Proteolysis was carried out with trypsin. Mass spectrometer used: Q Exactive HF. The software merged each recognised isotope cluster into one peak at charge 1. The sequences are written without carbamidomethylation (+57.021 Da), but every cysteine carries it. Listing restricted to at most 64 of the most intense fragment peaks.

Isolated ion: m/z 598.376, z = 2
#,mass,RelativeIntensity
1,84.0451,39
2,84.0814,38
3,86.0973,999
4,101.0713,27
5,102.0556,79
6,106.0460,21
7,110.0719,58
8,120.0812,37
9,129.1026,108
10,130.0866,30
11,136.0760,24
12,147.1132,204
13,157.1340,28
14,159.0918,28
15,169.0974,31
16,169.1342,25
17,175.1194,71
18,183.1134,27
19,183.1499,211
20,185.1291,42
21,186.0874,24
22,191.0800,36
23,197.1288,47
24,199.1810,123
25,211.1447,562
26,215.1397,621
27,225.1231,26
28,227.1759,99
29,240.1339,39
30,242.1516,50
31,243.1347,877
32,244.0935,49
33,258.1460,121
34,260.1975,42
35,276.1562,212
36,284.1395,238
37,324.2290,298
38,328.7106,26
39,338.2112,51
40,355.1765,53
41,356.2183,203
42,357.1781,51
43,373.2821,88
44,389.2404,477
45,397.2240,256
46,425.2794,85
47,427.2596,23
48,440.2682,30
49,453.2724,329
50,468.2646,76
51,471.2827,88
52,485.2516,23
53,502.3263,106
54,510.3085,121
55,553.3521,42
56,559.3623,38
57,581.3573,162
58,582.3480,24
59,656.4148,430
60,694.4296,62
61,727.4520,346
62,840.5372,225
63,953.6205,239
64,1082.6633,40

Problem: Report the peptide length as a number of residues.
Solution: 10 amino acid residues.

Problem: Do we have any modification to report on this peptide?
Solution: No modification to report.

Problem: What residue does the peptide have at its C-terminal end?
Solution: Lysine (K).

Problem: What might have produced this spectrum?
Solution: LELLAPWLLK - near certain

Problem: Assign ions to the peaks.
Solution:
- 147.1132: y1 +K
- 260.1975: y2 +L
- 373.2821: y3 +L
- 559.3623: y4 +W
- 656.4148: y5 +P
- 328.7106: y5^2+
- 727.4520: y6 +A
- 840.5372: y7 +L
- 953.6205: y8 +L
- 1082.6633: y9 +E
- 243.1347: b2 +LE
- 356.2183: b3 +L
- 129.1026: y1-H2O
- 130.0866: y1-NH3
- 225.1231: b2-H2O
- 338.2112: b3-H2O
- 215.1397: a2
- 157.1340: internal LA-CO
- 169.0974: internal AP
- 185.1291: internal LA
- 199.1810: internal LL-CO
- 227.1759: internal LL
- 284.1395: internal PW
- 355.1765: internal APW
- 397.2240: internal PWL
- 427.2596: internal ELLA
- 468.2646: internal LAPW
- 510.3085: internal PWLL
- 84.0451: imm E-H2O
- 84.0814: imm K-NH3
- 86.0973: imm L/I
- 102.0556: imm E
- 159.0918: imm W

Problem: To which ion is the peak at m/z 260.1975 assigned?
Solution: For m/z 260.1975, the assignment is y2: the last 2 residues (LK), charge 1+.

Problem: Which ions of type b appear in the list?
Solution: b2 and b3.

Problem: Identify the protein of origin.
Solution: Glycogen branching enzyme (SRIMR7_29830, A0ABY3Z8A4), residues 14 to 23.

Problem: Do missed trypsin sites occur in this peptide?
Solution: It has none.